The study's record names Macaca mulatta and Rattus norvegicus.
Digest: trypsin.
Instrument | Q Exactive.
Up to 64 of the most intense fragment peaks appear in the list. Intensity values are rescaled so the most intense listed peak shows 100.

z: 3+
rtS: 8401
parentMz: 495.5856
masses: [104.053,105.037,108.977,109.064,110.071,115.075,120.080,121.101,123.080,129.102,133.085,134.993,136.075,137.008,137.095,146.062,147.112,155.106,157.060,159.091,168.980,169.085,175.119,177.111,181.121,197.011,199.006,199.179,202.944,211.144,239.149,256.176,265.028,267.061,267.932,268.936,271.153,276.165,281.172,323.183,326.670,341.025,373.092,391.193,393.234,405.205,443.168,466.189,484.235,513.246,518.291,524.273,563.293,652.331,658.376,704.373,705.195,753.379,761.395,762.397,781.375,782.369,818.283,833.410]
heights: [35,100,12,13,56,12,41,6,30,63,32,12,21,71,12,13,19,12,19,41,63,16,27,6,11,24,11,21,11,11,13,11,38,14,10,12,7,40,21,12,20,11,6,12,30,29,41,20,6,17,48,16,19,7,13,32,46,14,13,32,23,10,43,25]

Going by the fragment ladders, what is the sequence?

Neutral mass 1483.735 Da (precursor m/z 495.5856, 3+).

y series | from C-terminus | start H2O + H+ (19.018):
y1 175.119: +156.101 = R
y2 276.165: +101.046 = T
y3 405.205: +129.040 = E
y4 518.291: +113.086 = L/I
y5 704.373: +186.082 = W
y6 833.410: +129.037 = E
From the last y ion up to MH+: 651.33 = a gap, left open

b ladder, read from the N-terminal end, beginning with a proton (1.007):
b2 256.176: +255.169 = tentatively R + V, order unknown
b3 393.234: +137.058 = H
b4 524.273: +131.039 = M
b5 652.331: +128.058 = Q
b6 781.375: +129.044 = E

From these steps alone: <gap 255.169>HMQEWLETR. L stands for leucine or isoleucine, which have the same mass.

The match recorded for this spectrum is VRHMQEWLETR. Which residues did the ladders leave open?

255.169: VR, 255.170 by calculation
Its calculated mass is 1483.735 Da, and the precursor gives 1483.735.

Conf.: 99%
Ions assigned: [(110.07, "imm H"), (518.29, "y4"), (159.09, "imm W"), (120.08, "b2-NH3^2"), (276.17, "y2"), (104.05, "imm M"), (704.37, "y5"), (393.23, "b3"), (405.21, "y3"), (175.12, "y1"), (833.41, "y6"), (781.38, "b6"), (326.67, "b5^2"), (524.27, "b4"), (753.38, "a6"), (239.15, "b2-NH3"), (391.19, "b6^2"), (256.18, "b2"), (652.33, "b5"), (484.24, "b7^2")]